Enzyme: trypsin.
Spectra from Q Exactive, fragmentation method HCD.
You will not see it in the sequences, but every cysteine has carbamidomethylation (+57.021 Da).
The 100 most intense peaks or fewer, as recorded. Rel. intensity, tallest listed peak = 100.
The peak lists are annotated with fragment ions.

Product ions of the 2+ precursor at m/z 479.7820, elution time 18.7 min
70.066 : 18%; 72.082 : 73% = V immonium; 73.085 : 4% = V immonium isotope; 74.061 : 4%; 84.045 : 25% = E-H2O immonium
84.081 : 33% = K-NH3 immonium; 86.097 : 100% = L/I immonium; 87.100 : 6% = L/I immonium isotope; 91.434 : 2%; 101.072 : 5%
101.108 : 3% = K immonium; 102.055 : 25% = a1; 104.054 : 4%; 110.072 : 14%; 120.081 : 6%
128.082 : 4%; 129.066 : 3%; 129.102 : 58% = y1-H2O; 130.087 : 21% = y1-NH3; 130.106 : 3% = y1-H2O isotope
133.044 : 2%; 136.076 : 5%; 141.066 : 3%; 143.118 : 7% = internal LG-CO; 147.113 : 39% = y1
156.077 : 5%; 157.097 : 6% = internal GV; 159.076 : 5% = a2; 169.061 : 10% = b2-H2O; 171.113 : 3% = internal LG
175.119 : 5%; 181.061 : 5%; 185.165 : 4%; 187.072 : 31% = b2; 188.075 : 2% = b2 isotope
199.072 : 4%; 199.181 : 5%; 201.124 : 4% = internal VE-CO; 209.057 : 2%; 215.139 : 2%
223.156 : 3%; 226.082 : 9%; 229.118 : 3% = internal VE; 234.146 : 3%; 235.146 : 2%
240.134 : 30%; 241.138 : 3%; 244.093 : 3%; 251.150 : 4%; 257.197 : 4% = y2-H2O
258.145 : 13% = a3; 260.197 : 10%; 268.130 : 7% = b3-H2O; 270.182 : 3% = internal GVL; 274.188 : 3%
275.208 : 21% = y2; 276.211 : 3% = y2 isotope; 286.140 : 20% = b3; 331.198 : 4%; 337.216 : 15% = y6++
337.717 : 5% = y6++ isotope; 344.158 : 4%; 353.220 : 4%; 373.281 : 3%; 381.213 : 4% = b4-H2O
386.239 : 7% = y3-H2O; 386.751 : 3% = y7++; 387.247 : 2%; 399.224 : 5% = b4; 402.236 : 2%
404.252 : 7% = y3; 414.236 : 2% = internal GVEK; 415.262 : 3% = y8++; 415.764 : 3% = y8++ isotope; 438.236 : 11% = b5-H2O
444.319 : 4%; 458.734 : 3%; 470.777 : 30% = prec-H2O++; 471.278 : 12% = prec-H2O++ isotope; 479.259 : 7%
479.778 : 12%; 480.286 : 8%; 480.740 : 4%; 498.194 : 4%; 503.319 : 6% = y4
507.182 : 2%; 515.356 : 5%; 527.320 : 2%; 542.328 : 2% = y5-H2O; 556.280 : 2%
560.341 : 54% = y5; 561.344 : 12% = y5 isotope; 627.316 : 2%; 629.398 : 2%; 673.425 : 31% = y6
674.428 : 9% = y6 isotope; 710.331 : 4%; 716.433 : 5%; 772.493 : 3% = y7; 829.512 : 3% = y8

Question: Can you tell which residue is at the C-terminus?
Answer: That is lysine (K).

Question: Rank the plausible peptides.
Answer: EGVLGVEKK
P(correct): 99%
Likely also present: ENSNAAIIK [z=2] - 244.093: b2 | 260.197: y2 | 373.281: y3 | 444.319: y4 | 515.356: y5 | 629.398: y6 | 716.433: y7